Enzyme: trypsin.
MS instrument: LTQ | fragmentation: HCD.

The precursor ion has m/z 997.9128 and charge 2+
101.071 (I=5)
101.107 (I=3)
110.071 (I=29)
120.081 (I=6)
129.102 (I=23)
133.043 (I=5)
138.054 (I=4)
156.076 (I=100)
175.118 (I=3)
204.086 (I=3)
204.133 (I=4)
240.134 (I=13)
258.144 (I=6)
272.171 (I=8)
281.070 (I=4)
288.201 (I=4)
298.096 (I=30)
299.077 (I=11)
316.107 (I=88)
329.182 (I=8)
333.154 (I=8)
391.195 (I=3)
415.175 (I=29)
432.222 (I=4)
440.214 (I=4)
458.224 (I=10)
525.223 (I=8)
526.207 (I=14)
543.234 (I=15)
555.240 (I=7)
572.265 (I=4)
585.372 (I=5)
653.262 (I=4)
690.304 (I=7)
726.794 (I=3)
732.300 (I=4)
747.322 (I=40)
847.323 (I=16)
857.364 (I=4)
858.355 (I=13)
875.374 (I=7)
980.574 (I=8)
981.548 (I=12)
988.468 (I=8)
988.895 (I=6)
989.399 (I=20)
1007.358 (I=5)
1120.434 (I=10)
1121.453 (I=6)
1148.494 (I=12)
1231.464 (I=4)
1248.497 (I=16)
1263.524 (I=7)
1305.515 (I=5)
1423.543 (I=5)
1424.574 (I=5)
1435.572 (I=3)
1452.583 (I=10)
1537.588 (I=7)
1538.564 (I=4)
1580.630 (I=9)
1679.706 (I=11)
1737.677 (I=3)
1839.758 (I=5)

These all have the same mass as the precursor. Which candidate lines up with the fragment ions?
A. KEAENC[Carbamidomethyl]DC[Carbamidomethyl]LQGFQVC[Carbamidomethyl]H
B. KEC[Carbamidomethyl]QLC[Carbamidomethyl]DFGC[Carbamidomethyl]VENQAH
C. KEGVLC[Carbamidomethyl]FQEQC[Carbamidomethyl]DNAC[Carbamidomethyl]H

A, KEAENC[Carbamidomethyl]DC[Carbamidomethyl]LQGFQVC[Carbamidomethyl]H. b and y ions matched to peaks: 29 for A, 5 for B and 7 for C.

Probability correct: 99%
Assignments: immonium Q at 101.071; a1 at 101.107; immonium H at 110.071; immonium F at 120.081; immonium C(cam) at 133.043; y1 at 156.076; b2-H2O at 240.134; b2 at 258.144; y2-H2O at 298.096; y2 at 316.107; b3 at 329.182; internal QGF at 333.154; y3 at 415.175; internal GFQV at 432.222; b4-H2O at 440.214; b4 at 458.224; y4-H2O at 525.223; y4-NH3 at 526.207; y4 at 543.234; b5-NH3 at 555.240; b5 at 572.265; b11(2+) at 653.262; y5 at 690.304; b12(2+) at 726.794; b6 at 732.300; y6 at 747.322; b7 at 847.323; y7-NH3 at 858.355; y7 at 875.374; y8 at 988.468; p-H2O(2+) at 988.895; p-NH3(2+) at 989.399; b8 at 1007.358; b9 at 1120.434; y9 at 1148.494; b10-NH3 at 1231.464; b10 at 1248.497; y10 at 1263.524; b11 at 1305.515; y11 at 1423.543; b12-NH3 at 1435.572; b12 at 1452.583; y12 at 1537.588; b13 at 1580.630; b14 at 1679.706; y14 at 1737.677; b15 at 1839.758